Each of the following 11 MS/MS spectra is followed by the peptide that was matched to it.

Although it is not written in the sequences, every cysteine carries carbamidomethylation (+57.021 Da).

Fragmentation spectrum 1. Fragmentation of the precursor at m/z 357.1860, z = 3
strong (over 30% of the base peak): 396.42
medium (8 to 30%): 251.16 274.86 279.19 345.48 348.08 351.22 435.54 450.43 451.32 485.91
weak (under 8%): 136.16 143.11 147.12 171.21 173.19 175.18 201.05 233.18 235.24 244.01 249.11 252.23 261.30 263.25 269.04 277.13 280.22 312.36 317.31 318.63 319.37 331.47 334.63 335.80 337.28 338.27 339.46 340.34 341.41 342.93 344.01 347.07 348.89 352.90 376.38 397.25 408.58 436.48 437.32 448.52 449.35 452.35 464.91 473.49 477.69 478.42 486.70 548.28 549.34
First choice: DYSRPLYR (secure)
Mods: none; Precursor mass error: +0.9 ppm; Matched intensity: 52%; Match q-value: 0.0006; Stretches of unproven order: D1-Y2, S3-R4, P5-R8
Annotation:
136.16: immonium Y
251.16: a2
274.86: y4(2+)
279.19: b2
348.08: b3-18
351.22: precursor-18(3+)
396.42: y6(2+)
548.28: y4
549.34: y4+i

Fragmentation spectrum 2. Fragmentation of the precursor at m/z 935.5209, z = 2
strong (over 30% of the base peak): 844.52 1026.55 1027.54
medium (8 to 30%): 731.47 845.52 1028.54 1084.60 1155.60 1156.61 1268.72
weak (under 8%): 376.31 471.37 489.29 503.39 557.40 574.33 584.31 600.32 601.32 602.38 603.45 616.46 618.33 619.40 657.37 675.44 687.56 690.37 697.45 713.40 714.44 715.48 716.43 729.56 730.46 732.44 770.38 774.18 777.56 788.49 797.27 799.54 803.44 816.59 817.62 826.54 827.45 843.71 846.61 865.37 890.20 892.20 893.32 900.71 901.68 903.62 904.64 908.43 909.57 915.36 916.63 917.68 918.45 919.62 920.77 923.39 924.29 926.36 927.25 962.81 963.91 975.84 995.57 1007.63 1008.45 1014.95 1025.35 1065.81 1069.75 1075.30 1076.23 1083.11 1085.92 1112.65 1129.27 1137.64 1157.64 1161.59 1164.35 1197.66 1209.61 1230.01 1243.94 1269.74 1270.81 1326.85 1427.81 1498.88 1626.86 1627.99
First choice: FLLDILEPPNLM[+15.9949]LTPK (probable)
Mods: oxidation on M12; Precursor mass error: -2.6 ppm; Matched intensity: 58%; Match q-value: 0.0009; Stretches of unproven order: F1-D4, P8-T14, P15-K16
Annotation:
471.37: b4-18
489.29: b4
574.33: a5
584.31: b5-18
602.38: b5
603.45: b5+i
687.56: a6
715.48: b6
716.43: b6+i
816.59: a7
826.54: b7-18
827.45: b7-18+i
844.52: b7
845.52: b7+i
1026.55: y9
1027.54: y9+i
1155.60: y10
1156.61: y10+i
1268.72: y11
1269.74: y11+i
1626.86: b14
1627.99: b14+i

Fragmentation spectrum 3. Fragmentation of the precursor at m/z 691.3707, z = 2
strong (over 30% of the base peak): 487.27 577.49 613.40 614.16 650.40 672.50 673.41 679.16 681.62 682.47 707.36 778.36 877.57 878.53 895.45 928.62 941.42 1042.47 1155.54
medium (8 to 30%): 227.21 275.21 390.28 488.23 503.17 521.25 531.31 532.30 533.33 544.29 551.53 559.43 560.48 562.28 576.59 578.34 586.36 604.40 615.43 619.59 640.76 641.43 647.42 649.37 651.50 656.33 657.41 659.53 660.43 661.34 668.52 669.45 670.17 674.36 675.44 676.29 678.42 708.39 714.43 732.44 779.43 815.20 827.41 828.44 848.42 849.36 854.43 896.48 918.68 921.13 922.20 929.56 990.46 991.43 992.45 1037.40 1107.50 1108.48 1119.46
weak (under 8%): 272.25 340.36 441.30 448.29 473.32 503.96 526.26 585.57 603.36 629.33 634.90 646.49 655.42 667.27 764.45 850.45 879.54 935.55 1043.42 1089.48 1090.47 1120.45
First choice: ILLTYAGYPDQK (secure)
Mods: none; Precursor mass error: -1.5 ppm; Matched intensity: 39%; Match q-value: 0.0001; Stretches of unproven order: Q11-K12
Annotation:
227.21: b2
275.21: y2
340.36: b3
390.28: y3
441.30: b4
487.27: y4
488.23: y4+i
586.36: b5-18
604.40: b5
634.90: y11(2+)
647.42: a6
650.40: y5
651.50: y5+i
657.41: b6-18
675.44: b6
676.29: b6+i
682.47: precursor-18(2+)
707.36: y6
708.39: y6+i
714.43: b7-18
732.44: b7
778.36: y7
779.43: y7+i
895.45: b8
896.48: b8+i
941.42: y8
1042.47: y9
1043.42: y9+i
1089.48: b10-18
1107.50: b10
1155.54: y10

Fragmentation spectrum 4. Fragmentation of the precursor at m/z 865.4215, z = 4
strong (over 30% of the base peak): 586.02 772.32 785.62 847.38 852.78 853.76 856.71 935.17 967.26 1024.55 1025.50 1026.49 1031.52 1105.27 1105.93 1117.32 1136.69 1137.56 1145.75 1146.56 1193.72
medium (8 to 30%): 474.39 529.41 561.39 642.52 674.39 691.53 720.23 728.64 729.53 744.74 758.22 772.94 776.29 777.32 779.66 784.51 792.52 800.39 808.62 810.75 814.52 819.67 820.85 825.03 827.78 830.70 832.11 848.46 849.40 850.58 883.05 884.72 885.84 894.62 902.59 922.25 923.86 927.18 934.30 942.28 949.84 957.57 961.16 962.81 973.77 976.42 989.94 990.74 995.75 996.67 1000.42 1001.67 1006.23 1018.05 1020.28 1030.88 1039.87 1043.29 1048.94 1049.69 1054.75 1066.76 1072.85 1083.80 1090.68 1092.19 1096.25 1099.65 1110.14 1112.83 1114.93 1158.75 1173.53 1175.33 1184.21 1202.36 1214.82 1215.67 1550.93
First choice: QTRPTITSDPDAMEQDGGPVSMLQTQISDIVK (probable)
Mods: none; Precursor mass error: -3.9 ppm; Matched intensity: 10%; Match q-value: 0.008; Stretches of unproven order: Q1-D9, P10-A12, M13-E14, D16-G17, G18-V20, S21-L23, Q24-Q26, I30-K32
Annotation:
474.39: y4
561.39: y5
642.52: b12(2+)
674.39: y6
772.32: b14(2+)
808.62: y15(2+)
894.62: y17(2+)
1000.42: b9
1031.52: y9
1048.94: b20(2+)
1214.82: b23(2+)
1550.93: b29(2+)

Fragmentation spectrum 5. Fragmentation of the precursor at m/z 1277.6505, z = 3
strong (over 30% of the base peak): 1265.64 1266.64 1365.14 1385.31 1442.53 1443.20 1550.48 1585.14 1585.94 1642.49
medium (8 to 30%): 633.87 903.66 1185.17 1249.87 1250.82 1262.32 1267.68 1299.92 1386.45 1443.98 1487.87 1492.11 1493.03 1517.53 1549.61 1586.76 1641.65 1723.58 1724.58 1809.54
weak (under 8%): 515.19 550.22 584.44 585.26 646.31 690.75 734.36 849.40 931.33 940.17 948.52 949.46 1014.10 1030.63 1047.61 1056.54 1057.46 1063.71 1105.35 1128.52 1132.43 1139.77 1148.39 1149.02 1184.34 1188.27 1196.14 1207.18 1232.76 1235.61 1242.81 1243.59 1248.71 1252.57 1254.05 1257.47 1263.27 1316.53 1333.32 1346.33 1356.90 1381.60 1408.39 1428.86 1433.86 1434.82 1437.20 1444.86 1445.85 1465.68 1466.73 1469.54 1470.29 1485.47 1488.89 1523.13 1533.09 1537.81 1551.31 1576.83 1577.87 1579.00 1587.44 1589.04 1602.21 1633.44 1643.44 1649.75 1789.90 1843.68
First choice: SQGNYIADVDGNVMLDIFTQIASIPIGYNHPNLLK (probable)
Mods: none; Precursor mass error: -1.4 ppm; Matched intensity: 30%; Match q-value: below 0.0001; Stretches of unproven order: S1-Y5, D10-V13, D16-I17, T19-A22, S23-I24, P25-H30, P31-K35
Annotation:
550.22: b5
584.44: y5
646.31: b6-17
734.36: b7
849.40: b8
903.66: b17(2+)
940.17: y17(2+)
948.52: b9
1184.34: y21(2+)
1249.87: y22(2+)
1265.64: y11
1266.64: y11+i
1316.53: b13-17
1442.53: y26(2+)
1465.68: y13
1492.11: y27(2+)
1549.61: y28(2+)
1577.87: b15
1579.00: b15+i
1585.14: y29(2+)
1641.65: y30(2+)

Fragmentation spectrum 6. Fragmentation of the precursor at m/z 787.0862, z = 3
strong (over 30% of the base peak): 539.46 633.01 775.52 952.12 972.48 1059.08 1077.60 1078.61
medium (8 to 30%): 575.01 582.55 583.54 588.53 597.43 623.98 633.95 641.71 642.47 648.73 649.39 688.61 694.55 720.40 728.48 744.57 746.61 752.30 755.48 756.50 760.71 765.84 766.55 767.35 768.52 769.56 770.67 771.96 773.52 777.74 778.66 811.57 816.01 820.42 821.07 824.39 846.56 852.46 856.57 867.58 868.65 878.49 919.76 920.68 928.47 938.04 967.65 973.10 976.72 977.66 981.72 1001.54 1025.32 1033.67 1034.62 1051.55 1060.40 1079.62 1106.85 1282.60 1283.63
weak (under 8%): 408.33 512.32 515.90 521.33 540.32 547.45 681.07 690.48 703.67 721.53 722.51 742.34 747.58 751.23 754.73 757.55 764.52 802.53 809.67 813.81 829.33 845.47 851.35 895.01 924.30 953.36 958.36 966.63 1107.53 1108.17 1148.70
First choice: YPHLVDGAVATSAPIFAQLNFK (secure)
Mods: none; Precursor mass error: -0.2 ppm; Matched intensity: 37%; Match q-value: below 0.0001; Stretches of unproven order: Y1-H3, L4-A10, T11-S12, F21-K22
Annotation:
408.33: y3
512.32: b10(2+)
521.33: y4
539.46: y9(2+)
575.01: y10(2+)
633.01: b13-18(2+)
641.71: b13(2+)
649.39: y5
690.48: b14(2+)
720.40: y6
721.53: y6+i
820.42: b16(2+)
867.58: y7
868.65: y7+i
972.48: y19-18(2+)
976.72: b19(2+)
981.72: y19(2+)
1033.67: b20(2+)
1077.60: y9
1078.61: y9+i
1148.70: y10
1282.60: b13
1283.63: b13+i

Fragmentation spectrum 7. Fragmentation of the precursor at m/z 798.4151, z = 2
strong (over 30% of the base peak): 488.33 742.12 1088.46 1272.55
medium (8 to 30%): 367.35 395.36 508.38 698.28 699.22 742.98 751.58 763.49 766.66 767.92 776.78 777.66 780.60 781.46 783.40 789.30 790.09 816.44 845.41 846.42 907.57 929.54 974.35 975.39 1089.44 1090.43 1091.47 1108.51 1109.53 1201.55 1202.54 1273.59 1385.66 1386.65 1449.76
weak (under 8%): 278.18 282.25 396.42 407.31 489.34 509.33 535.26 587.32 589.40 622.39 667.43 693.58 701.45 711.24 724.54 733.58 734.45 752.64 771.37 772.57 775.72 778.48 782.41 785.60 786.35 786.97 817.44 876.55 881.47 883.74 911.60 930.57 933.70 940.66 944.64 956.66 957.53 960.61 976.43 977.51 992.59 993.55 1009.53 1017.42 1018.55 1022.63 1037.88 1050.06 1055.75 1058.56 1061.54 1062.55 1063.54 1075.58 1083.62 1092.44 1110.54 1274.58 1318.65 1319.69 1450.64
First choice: IPIAINEFYQEMK (probable)
Mods: none; Precursor mass error: +5.7 ppm; Matched intensity: 46%; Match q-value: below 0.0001; Stretches of unproven order: none
Annotation:
278.18: y2
367.35: a4
395.36: b4
396.42: b4+i
407.31: y3
508.38: b5
535.26: y4
622.39: b6
698.28: y5
699.22: y5+i
734.45: b7-17
742.12: y12(2+)
751.58: b7
789.30: precursor-18(2+)
845.41: y6
846.42: y6+i
881.47: b8-17
974.35: y7
975.39: y7+i
1061.54: b9
1088.46: y8
1089.44: y8+i
1201.55: y9
1202.54: y9+i
1272.55: y10
1273.59: y10+i
1318.65: b11
1319.69: b11+i
1385.66: y11
1386.65: y11+i
1449.76: b12
1450.64: b12+i

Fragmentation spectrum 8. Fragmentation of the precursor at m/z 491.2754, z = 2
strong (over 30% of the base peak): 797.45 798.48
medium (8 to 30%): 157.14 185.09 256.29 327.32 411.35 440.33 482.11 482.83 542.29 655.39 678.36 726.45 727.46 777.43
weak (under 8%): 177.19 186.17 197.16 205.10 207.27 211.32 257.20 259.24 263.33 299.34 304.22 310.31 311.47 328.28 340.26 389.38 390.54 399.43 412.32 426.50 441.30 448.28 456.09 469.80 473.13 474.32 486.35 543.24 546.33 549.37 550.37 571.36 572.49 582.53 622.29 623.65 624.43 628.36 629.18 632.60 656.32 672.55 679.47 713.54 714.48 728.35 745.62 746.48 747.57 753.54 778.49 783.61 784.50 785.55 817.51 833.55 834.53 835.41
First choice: ALAALMTYK (secure)
Mods: none; Precursor mass error: -0.2 ppm; Matched intensity: 71%; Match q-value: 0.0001; Stretches of unproven order: A1-L2
Annotation:
157.14: a2
185.09: b2
256.29: b3
310.31: y2
327.32: b4
399.43: y7(2+)
411.35: y3
440.33: b5
441.30: b5+i
482.11: precursor-18(2+)
542.29: y4
543.24: y4+i
571.36: b6
572.49: b6+i
655.39: y5
656.32: y5+i
672.55: b7
726.45: y6
727.46: y6+i
797.45: y7
798.48: y7+i
817.51: b8-18
835.41: b8

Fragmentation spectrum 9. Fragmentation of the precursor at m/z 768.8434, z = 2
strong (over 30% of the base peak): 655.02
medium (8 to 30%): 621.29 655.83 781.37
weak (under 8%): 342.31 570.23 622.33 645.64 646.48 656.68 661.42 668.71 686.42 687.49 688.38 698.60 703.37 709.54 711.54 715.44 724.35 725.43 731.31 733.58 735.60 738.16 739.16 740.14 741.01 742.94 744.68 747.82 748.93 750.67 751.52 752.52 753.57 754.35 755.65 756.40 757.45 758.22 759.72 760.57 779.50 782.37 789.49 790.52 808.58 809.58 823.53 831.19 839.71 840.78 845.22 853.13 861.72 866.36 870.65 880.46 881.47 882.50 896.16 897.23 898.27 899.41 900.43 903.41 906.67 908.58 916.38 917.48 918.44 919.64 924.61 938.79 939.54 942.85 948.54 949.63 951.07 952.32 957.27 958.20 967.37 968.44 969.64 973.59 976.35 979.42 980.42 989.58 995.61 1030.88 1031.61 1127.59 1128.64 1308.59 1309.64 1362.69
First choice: DIPDESVCPWYR (secure)
Mods: only the fixed ones; Precursor mass error: +0.5 ppm; Matched intensity: 46%; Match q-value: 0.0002; Stretches of unproven order: D1-I2, P3-E5, P9-R12
Annotation:
621.29: y4
622.33: y4+i
655.02: y10(2+)
756.40: b7
781.37: y5
782.37: y5+i
880.46: y6
916.38: b8
917.48: b8+i
967.37: y7
968.44: y7+i

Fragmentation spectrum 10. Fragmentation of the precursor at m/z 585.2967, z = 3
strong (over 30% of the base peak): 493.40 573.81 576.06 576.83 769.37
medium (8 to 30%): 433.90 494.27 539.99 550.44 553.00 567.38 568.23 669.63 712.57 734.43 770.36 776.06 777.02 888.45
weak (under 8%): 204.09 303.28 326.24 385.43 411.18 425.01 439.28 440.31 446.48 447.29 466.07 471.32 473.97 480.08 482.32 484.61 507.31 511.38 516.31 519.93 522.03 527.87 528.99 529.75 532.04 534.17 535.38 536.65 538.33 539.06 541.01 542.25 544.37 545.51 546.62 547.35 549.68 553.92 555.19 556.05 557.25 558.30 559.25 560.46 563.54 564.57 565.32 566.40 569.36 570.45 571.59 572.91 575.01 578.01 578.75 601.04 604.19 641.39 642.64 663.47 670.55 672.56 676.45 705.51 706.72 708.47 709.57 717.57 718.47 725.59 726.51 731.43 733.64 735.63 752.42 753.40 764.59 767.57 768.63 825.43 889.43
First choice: TTAHFPNPPQCTVVGK (secure)
Mods: only the fixed ones; Precursor mass error: +3.7 ppm; Matched intensity: 28%; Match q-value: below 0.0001; Stretches of unproven order: T1-H4, P9-V13, G15-K16
Annotation:
204.09: y2
303.28: y3
411.18: b4
433.90: b8(2+)
493.40: y9(2+)
550.44: y10(2+)
558.30: b5
769.37: b7
770.36: b7+i
776.06: b14(2+)
888.45: y8
889.43: y8+i

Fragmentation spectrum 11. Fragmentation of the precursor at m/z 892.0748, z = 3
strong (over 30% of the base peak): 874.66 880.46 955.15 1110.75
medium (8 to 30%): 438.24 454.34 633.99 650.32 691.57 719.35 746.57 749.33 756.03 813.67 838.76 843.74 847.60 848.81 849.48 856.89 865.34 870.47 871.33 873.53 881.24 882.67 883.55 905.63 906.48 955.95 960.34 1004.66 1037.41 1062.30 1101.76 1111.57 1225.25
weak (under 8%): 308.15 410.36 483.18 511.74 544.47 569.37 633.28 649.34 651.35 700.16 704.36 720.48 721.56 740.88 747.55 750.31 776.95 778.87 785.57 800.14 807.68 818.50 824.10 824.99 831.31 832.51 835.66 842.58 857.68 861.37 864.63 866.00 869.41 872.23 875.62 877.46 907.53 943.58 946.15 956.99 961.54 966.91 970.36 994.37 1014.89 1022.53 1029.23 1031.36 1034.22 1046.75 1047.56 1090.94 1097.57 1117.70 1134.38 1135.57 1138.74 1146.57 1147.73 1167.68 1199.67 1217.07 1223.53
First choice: QPDNPDVVIADEDEDDSEFGAIKR (secure)
Mods: none; Precursor mass error: -0.6 ppm; Matched intensity: 38%; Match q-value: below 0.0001; Stretches of unproven order: Q1-P2, E12-D13, E14-D15, S17-F19, G20-R24
Annotation:
438.24: b4-17
454.34: y8(2+)
544.47: y5
633.99: y11(2+)
650.32: b6-17
651.35: b6-17+i
691.57: y6 or y12(2+)
749.33: b7-17
750.31: b7-17+i
756.03: y13(2+)
813.67: y14(2+)
848.81: y15(2+)
865.34: b8
905.63: y16(2+)
955.15: y17(2+)
1004.66: y18(2+)
1022.53: y9
1062.30: y19(2+)
1110.75: y20(2+)
1146.57: b11-18
1167.68: y21(2+)
1225.25: y22(2+)

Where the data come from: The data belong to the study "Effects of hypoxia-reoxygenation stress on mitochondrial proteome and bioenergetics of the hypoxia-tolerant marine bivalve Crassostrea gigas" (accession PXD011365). The specimen is from Magallana gigas. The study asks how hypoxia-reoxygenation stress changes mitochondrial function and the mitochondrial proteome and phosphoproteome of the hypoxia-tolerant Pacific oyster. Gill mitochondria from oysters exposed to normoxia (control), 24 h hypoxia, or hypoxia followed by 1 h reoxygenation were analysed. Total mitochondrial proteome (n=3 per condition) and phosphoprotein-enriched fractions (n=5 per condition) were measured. Protein cleavage by trypsin. Fragment m/z values are accurate only to about 0.5.